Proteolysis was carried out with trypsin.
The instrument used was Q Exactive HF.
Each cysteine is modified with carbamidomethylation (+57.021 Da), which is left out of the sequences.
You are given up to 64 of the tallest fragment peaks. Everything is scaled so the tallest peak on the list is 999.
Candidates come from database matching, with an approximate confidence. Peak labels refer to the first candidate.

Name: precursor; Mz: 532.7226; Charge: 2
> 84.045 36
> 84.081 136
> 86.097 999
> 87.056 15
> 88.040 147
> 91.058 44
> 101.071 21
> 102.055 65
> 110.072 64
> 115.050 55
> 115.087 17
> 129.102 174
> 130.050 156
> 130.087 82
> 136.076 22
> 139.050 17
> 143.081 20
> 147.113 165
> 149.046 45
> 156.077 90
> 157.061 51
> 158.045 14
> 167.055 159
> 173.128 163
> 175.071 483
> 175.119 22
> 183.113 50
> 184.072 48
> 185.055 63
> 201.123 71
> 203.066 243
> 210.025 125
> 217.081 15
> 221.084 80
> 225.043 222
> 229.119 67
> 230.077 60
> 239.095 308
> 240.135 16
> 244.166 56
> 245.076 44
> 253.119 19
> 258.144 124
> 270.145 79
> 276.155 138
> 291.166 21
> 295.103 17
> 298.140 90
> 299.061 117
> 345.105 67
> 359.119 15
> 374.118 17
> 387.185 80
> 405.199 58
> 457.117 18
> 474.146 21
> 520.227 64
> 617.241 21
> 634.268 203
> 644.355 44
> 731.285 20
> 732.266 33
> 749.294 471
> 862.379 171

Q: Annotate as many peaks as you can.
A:
- y1 +K, 147.11
- y2 +E, 276.16
- y3 +E, 405.20
- y4 +D, 520.23
- y5 +N, 634.27
- y6 +D, 749.29
- y7 +L, 862.38
- b2 +DS, 203.07
- y1-H2O, 129.10
- y1-NH3, 130.09
- y2-H2O, 258.14
- y3-H2O, 387.19
- y5-NH3, 617.24
- y6-H2O, 731.29
- y6-NH3, 732.27
- b2-H2O, 185.06
- b3-H2O, 298.14
- a1, 88.04
- a2, 175.07
- internal SL-CO, 173.13
- internal SL-H2O, 183.11
- internal SL, 201.12
- internal DE-CO, 217.08
- internal LD, 229.12
- internal DN, 230.08
- internal DE, 245.08
- internal DND, 345.11
- internal NDE, 359.12
- internal DEE, 374.12
- internal DNDE, 474.15
- E-H2O immonium, 84.05
- K-NH3 immonium, 84.08
- L/I immonium, 86.10
- N immonium, 87.06
- E immonium, 102.06

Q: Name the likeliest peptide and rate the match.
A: DSLDNDEEK (confident, 99%)